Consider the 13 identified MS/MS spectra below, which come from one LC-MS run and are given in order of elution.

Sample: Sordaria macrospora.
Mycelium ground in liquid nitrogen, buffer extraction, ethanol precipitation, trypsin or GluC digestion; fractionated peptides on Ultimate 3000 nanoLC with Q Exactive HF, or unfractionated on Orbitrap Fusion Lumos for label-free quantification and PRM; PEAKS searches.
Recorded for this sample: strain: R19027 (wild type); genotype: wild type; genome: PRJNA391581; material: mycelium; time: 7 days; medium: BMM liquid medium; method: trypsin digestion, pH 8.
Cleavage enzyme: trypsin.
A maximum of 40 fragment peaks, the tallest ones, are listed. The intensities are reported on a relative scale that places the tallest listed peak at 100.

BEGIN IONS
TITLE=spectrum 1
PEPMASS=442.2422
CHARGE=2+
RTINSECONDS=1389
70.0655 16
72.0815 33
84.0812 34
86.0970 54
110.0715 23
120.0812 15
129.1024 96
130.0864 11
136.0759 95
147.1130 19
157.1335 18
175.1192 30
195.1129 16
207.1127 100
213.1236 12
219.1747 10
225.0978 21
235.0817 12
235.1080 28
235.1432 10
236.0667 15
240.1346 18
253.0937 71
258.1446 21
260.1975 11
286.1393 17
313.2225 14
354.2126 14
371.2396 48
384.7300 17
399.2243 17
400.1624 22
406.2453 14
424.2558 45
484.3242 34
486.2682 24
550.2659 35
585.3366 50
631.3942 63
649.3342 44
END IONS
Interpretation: DHFIPVR (very high, 99%)
Formula: C41H62N12O10; Share of listed intensity explained: 38%; Precursor neutral mass: 882.470 Da; Order not shown by the fragments: P5-V6
Fragment ions:
ion	m/z
imm. P	70.0655
imm. V	72.0815
imm. L/I	86.0970
imm. H	110.0715
imm. F	120.0812
y1	175.1192
a2	225.0978
b2-H2O	235.0817
b2	253.0937
y3-NH3	354.2126
y3	371.2396
y6 2+	384.7300
b3	400.1624
y4	484.3242
y5	631.3942

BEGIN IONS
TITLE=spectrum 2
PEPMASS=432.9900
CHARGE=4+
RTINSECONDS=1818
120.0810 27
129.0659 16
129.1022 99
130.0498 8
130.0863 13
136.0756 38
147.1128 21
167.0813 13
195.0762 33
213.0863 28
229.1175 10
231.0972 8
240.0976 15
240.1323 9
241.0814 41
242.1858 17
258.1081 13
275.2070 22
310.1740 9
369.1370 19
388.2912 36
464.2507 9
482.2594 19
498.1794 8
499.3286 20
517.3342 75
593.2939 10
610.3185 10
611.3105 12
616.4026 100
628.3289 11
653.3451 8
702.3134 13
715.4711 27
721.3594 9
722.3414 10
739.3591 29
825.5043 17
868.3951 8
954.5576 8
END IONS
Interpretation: EEQEKLEQVVELKK (high, 90%)
Formula: C75H129N19O27; Share of listed intensity explained: 65%; Precursor neutral mass: 1727.931 Da; Order not shown by the fragments: E1-Q8
Fragment ions:
ion	m/z
y1-H2O	129.1022
y1-NH3	130.0863
y1	147.1128
VE internal	229.1175
a2	231.0972
EQ-H2O internal	240.0976
b2-H2O	241.0814
KL internal	242.1858
EQ internal	258.1081
y2	275.2070
b3-H2O	369.1370
y3	388.2912
b4-H2O	498.1794
y4-H2O	499.3286
y4	517.3342
y5	616.4026
y6	715.4711
b6-H2O	739.3591
y8-H2O	954.5576

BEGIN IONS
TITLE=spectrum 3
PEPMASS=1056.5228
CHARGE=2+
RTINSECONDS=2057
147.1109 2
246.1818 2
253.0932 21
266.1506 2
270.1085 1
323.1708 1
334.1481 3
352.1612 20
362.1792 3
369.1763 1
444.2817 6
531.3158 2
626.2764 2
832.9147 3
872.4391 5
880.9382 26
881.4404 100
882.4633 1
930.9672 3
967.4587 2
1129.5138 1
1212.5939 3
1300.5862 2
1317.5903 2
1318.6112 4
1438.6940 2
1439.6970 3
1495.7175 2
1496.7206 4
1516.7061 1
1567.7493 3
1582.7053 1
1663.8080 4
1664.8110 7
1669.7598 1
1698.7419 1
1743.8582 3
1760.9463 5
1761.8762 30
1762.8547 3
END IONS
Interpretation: DHVPPAGPEGSTTAYTSPTVK (high, 90%)
Formula: C92H142N24O33; Share of listed intensity explained: 40%; Precursor neutral mass: 2111.031 Da; Order not shown by the fragments: D1-H2, P5-A6, P8-E9, G10-A14, Y15-T16, P18-T19
Fragment ions:
ion	m/z
y1	147.1109
y2	246.1818
b2	253.0932
PPA internal	266.1506
PPAG internal	323.1708
b3-H2O	334.1481
b3	352.1612
y4	444.2817
y5	531.3158
y18-NH3 2+	872.4391
y18 2+	880.9382
y12	1212.5939
b14	1317.5903
y14	1438.6940
y14 13C	1439.6970
y15	1495.7175
y17	1663.8080
y17 13C	1664.8110
y18-NH3	1743.8582

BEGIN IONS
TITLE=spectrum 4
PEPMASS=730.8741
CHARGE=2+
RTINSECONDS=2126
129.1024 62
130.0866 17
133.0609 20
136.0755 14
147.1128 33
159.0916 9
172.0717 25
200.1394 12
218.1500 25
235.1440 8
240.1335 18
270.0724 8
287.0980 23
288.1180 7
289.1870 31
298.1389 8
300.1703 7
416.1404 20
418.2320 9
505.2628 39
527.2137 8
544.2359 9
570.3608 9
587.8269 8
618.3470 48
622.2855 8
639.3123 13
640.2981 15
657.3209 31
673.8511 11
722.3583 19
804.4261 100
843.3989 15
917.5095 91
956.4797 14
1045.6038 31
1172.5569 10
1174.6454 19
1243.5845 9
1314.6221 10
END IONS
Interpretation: NGDEKLWLSEAAK (very high, 99%)
Formula: C64H101N17O22; Share of listed intensity explained: 90%; Precursor neutral mass: 1459.734 Da; Order not shown by the fragments: none
Fragment ions:
ion	m/z
y1-H2O	129.1024
y1-NH3	130.0866
y1	147.1128
imm. W	159.0916
b2	172.0717
y2-H2O	200.1394
y2	218.1500
b3-NH3	270.0724
b3	287.0980
SEA internal	288.1180
y3	289.1870
LW internal	300.1703
b4	416.1404
y4	418.2320
y5	505.2628
b5-NH3	527.2137
b5	544.2359
y10 2+	587.8269
y6	618.3470
b6-H2O	639.3123
b6-NH3	640.2981
b6	657.3209
y12 2+	673.8511
precursor-NH3 2+	722.3583
y7	804.4261
b7	843.3989
y8	917.5095
b8	956.4797
y9	1045.6038
b10	1172.5569
y10	1174.6454
b11	1243.5845
b12	1314.6221

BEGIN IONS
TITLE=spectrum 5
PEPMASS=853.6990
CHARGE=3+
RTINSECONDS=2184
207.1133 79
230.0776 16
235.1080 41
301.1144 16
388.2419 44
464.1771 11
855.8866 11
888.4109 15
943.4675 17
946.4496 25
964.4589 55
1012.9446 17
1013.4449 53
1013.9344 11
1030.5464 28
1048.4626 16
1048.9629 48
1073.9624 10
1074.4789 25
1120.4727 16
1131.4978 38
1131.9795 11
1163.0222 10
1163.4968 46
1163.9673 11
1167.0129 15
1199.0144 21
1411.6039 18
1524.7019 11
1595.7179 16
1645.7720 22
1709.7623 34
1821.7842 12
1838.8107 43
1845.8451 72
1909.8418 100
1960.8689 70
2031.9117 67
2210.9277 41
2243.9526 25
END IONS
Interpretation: YANDADAENAIANM[Oxidation]DGQEFDGRR (very high, 99%)
Formula: C103H155N33O42S; Share of listed intensity explained: 67%; Precursor neutral mass: 2558.075 Da; Order not shown by the fragments: Y1-A2, A12-D15, G16-D20, G21-R23
Fragment ions:
ion	m/z
a2	207.1133
ND internal	230.0776
b2	235.1080
AND internal	301.1144
y3	388.2419
b4	464.1771
y8-H2O	946.4496
y8	964.4589
y18 2+	1012.9446
y19 2+	1048.4626
y12	1411.6039
y13	1524.7019
y14	1595.7179
y15-CH4SO	1645.7720
y15	1709.7623
y16-NH3	1821.7842
y16	1838.8107
y17-CH4SO	1845.8451
y17	1909.8418
y18-CH4SO	1960.8689
y19-CH4SO	2031.9117
y20	2210.9277

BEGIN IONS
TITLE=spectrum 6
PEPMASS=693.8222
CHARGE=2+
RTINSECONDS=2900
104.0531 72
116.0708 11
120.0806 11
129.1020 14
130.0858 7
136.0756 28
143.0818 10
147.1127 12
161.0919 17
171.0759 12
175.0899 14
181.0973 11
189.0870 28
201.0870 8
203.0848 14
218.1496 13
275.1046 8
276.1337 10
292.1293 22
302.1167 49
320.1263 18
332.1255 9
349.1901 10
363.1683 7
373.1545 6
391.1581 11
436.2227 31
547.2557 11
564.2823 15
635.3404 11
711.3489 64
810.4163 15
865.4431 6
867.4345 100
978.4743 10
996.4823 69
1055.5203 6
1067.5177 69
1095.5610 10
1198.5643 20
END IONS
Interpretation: STMAEGVFQSMAK (very high, 99%)
Formula: C58H95N15O20S2; Share of listed intensity explained: 87%; Precursor neutral mass: 1385.630 Da; Order not shown by the fragments: S1-T2
Fragment ions:
ion	m/z
imm. M	104.0531
imm. F	120.0806
y1-H2O	129.1020
y1-NH3	130.0858
y1	147.1127
a2	161.0919
b2-H2O	171.0759
MA-CO internal	175.0899
b2	189.0870
AE internal	201.0870
MA internal	203.0848
y2	218.1496
FQ internal	276.1337
a3	292.1293
b3-H2O	302.1167
b3	320.1263
MAE internal	332.1255
y3	349.1901
FQS internal	363.1683
b4-H2O	373.1545
y4	436.2227
y5-NH3	547.2557
y5	564.2823
y6	711.3489
y7	810.4163
y8	867.4345
y9-H2O	978.4743
y9	996.4823
y10	1067.5177
y11	1198.5643

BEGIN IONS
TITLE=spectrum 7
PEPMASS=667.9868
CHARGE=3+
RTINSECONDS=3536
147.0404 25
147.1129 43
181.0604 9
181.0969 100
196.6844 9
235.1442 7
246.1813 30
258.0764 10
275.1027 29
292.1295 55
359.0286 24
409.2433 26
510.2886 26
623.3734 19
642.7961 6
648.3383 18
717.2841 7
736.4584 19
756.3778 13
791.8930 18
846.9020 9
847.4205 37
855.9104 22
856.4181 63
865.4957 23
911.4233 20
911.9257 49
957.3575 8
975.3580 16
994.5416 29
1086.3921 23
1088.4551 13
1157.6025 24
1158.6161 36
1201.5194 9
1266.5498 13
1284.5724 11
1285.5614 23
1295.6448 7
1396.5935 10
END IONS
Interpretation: YQEATDHYEELLTYVK (very high, 99%)
Formula: C91H132N20O31; Share of listed intensity explained: 40%; Precursor neutral mass: 2000.939 Da; Order not shown by the fragments: Y1-Q2, E3-H7
Fragment ions:
ion	m/z
y1	147.1129
y2	246.1813
b2-NH3	275.1027
b2	292.1295
y3	409.2433
y4	510.2886
y5	623.3734
y6	736.4584
y14-H2O 2+	846.9020
y14 2+	855.9104
y7	865.4957
y15-NH3 2+	911.4233
y8	994.5416
y9	1157.6025

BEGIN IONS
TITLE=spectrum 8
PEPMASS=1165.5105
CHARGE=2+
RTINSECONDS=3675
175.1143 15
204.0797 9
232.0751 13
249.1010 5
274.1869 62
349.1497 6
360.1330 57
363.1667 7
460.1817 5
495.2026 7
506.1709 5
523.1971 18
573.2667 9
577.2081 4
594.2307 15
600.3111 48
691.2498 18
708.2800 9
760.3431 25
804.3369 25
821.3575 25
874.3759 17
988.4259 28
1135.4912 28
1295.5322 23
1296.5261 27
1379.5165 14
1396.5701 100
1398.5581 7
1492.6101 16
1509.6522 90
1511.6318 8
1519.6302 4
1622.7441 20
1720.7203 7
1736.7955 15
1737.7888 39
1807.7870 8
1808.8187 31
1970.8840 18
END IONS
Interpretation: C[Carbamidomethyl]AQYANIITC[Carbamidomethyl]FNNC[Carbamidomethyl]PNDVR (very high, 99%)
Formula: C96H148N30O32S3; Share of listed intensity explained: 83%; Precursor neutral mass: 2329.006 Da; Order not shown by the fragments: C1-A2, P15-D17, V18-R19
Fragment ions:
ion	m/z
a2	204.0797
b2	232.0751
y2	274.1869
YAN internal	349.1497
b3	360.1330
AQY internal	363.1667
a4	495.2026
b4-NH3	506.1709
b4	523.1971
b5-NH3	577.2081
b5	594.2307
y5	600.3111
b6-NH3	691.2498
b6	708.2800
y6	760.3431
b7-NH3	804.3369
b7	821.3575
y7	874.3759
y8	988.4259
y9	1135.4912
y10	1295.5322
y10 13C	1296.5261
y11	1396.5701
y12-NH3	1492.6101
y12	1509.6522
y13	1622.7441
y14	1736.7955
y16	1970.8840

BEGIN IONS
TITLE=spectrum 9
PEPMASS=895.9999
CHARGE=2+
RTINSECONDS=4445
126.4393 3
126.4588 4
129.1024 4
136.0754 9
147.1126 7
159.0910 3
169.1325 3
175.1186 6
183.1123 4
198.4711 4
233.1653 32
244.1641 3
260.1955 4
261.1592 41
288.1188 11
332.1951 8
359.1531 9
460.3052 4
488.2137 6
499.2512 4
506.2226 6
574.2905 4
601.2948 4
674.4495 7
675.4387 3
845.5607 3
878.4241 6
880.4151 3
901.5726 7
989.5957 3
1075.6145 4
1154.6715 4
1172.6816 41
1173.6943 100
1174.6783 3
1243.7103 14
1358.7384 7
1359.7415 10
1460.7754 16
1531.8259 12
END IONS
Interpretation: IFATDAPSSGAVTLSILK (very high, 99%)
Formula: C81H135N19O26; Share of listed intensity explained: 54%; Precursor neutral mass: 1789.985 Da; Order not shown by the fragments: I1-F2, G10-V12, T13-L14, S15-I16
Fragment ions:
ion	m/z
y1-H2O	129.1024
y1	147.1126
a2	233.1653
y2	260.1955
b2	261.1592
ATD internal	288.1188
b3	332.1951
ATDA internal	359.1531
y4	460.3052
PSSGAV internal	499.2512
b6-H2O	601.2948
y6	674.4495
y9	901.5726
y11	1075.6145
y12-H2O	1154.6715
y12	1172.6816
y13	1243.7103
y14	1358.7384
y14 13C	1359.7415
b16	1531.8259

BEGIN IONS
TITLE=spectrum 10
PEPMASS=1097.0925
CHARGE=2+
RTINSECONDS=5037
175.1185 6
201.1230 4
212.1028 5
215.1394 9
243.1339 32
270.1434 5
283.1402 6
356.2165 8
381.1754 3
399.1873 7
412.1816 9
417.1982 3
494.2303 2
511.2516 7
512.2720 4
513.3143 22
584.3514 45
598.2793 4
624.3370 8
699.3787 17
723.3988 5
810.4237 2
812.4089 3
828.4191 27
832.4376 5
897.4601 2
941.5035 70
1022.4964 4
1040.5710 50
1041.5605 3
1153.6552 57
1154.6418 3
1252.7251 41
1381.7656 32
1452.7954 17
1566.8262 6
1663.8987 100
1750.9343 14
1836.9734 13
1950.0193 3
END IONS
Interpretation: LELSSPNAEVLVLEDAPAGIR (very high, 99%)
Formula: C96H161N25O33; Share of listed intensity explained: 91%; Precursor neutral mass: 2192.170 Da; Order not shown by the fragments: L1-E2, P17-I20
Fragment ions:
ion	m/z
y1	175.1185
LS internal	201.1230
PN internal	212.1028
a2	215.1394
b2	243.1339
PNA internal	283.1402
b3	356.2165
PNAE internal	412.1816
ELSS internal	417.1982
PNAEV internal	511.2516
b5-H2O	512.2720
y5	513.3143
y6	584.3514
PNAEVL internal	624.3370
y7	699.3787
b8	812.4089
y8	828.4191
y9	941.5035
y10	1040.5710
y11	1153.6552
y12	1252.7251
y13	1381.7656
y14	1452.7954
y15	1566.8262
y16	1663.8987
y17	1750.9343

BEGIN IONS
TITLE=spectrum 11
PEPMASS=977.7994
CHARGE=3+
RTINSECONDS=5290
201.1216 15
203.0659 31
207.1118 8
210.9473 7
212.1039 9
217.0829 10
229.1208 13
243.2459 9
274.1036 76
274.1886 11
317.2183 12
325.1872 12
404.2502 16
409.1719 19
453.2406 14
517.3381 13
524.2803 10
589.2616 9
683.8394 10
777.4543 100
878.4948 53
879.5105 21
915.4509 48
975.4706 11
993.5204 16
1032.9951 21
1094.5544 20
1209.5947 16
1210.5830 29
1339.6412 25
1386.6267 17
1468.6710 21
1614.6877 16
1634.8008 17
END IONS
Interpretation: SDAYPLGGQAYLDIEEDTDTPYLSGIK (high, 90%)
Formula: C130H195N29O48; Share of listed intensity explained: 54%; Precursor neutral mass: 2930.376 Da; Order not shown by the fragments: S1-D2, Y4-E16, P21-Y22, G25-K27
Fragment ions:
ion	m/z
LS internal	201.1216
b2	203.0659
DT internal	217.0829
b3	274.1036
y3	317.2183
PLGG internal	325.1872
y4	404.2502
y5	517.3381
PLGGQA internal	524.2803
y7	777.4543
y8	878.4948
y9	993.5204
y10	1094.5544
y11	1209.5947

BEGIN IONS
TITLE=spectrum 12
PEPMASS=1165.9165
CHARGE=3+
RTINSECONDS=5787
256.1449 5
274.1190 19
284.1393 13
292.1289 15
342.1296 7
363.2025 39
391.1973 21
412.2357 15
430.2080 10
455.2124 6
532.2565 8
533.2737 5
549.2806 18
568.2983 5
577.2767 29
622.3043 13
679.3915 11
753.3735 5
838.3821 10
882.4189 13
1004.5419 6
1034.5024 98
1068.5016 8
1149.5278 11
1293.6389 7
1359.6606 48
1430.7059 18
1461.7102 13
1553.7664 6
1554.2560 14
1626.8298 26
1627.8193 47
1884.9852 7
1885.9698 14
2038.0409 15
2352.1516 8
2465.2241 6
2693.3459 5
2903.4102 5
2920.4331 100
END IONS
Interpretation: FSGVWPEDLINAEPWKPVAPLDPVTDTESSAK (high, 90%)
Formula: C160H239N37O51; Share of listed intensity explained: 71%; Precursor neutral mass: 3494.728 Da; Order not shown by the fragments: F1-G3, P6-E7, D8-L9, N11-E13, P14-K16, P17-V18, P20-L21, P23-V24, T25-D26, T27-K32
Fragment ions:
ion	m/z
WP-CO internal	256.1449
b3-H2O	274.1190
WP internal	284.1393
b3	292.1289
PED internal	342.1296
a4	363.2025
b4	391.1973
PWK internal	412.2357
SGVW internal	430.2080
PEDL internal	455.2124
a5	549.2806
PEDLI internal	568.2983
b5	577.2767
y6	622.3043
PWKPVA internal	679.3915
y8	838.3821
y10	1034.5024
y11	1149.5278
y13	1359.6606
y14	1430.7059
y16	1626.8298
y16 13C	1627.8193
y19	2038.0409
y22	2352.1516
y23	2465.2241
y25	2693.3459

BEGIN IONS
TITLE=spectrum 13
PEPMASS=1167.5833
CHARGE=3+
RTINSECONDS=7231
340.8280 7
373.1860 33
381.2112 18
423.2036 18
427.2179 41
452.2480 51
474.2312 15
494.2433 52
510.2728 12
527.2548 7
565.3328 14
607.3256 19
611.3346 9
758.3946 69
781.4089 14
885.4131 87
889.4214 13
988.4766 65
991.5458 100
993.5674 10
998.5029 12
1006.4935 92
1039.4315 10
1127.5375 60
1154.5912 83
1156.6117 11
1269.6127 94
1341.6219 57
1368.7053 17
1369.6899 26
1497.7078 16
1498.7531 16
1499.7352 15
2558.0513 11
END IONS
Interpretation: FTPFQTANVPPPMALYDIEVDYPITDIAFSK (high, 90%)
Formula: C165H242N34O48S; Share of listed intensity explained: 66%; Precursor neutral mass: 3499.728 Da; Order not shown by the fragments: F1-V9, P10-A14, L15-E19, P23-I24, T25-D26, F29-K31
Fragment ions:
ion	m/z
PFQ internal	373.1860
y3	381.2112
PPPM internal	423.2036
PITD internal	427.2179
y4	452.2480
TPFQ internal	474.2312
PPPMA internal	494.2433
PPMAL internal	510.2728
y5	565.3328
PPPMAL internal	607.3256
PITDIA internal	611.3346
y7	781.4089
b8-H2O	889.4214
b9-H2O	988.4766
y9	991.5458
b9	1006.4935
y10	1154.5912
y11	1269.6127
y12	1368.7053
b14	1499.7352